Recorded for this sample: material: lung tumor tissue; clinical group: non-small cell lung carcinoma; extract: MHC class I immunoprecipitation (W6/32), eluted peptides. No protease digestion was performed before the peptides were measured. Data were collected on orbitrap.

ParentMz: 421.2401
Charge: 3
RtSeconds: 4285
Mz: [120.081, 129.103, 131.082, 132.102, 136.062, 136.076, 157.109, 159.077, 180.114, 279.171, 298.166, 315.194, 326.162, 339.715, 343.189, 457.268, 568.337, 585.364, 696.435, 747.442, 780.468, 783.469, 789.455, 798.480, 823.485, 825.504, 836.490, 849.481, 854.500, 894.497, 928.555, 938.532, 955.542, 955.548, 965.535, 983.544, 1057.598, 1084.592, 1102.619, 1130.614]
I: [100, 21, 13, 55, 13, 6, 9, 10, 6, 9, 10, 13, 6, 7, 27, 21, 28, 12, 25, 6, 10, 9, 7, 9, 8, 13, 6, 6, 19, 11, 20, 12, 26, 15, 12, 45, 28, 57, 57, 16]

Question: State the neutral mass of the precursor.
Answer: With 1.00728 as the proton mass, (m/z − 1.00728) × 3 = 1260.698 Da.

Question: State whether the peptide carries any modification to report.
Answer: No, none to report.

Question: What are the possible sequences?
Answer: RWPKKSAEFL
Match probability: 99%

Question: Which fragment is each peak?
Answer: imm(F) (120.081) | SA-CO internal (131.082) | y1 (132.102) | SA internal (159.077) | y2 (279.171) | a2 (315.194) | b2-NH3 (326.162) | b5-H2O++ (339.715) | b2 (343.189) | b4 (568.337) | b5 (696.435) | b6 (783.469) | b7-H2O (836.490) | b7 (854.500) | a8 (955.548) | b8-H2O (965.535) | b8 (983.544) | a9 (1102.619) | b9 (1130.614)

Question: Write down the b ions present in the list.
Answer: b2, b4, b5, b6, b7, b8 and b9.